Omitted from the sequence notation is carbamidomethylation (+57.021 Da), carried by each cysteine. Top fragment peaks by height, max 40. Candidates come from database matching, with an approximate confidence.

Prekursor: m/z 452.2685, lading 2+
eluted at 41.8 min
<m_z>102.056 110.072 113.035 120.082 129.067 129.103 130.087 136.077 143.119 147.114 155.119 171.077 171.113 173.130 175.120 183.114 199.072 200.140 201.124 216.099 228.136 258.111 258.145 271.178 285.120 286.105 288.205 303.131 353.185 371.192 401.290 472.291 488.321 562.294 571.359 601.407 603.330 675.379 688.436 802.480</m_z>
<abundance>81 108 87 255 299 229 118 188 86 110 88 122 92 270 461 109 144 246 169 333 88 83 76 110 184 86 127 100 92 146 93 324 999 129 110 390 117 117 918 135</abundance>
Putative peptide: TNSLSLIR
Confidence: near certain
Modified residues: none
Elemental formula: C38H70N12O13
Calculated monoisotopic mass: 902.5185 Da
Error: +4.3 ppm
Share of listed intensity explained: 58%
Backbone bonds with an ion: 7 of 7
Ions assigned:
488.321,y4
688.436,y6
175.120,y1
601.407,y5
216.099,b2
173.130,int(SL-28)
285.120,b3-18
201.124,int(SL)
199.072,b2-17
802.480,y7
288.205,y2
271.178,y2-17
183.114,int(SL-18)
303.131,b3
401.290,y3
286.105,b3-17

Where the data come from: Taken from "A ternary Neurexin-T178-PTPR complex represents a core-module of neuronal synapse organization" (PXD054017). Species in the dataset: Mus musculus and Rattus norvegicus. Protein digestion was performed with trypsin. Fragmented by HCD.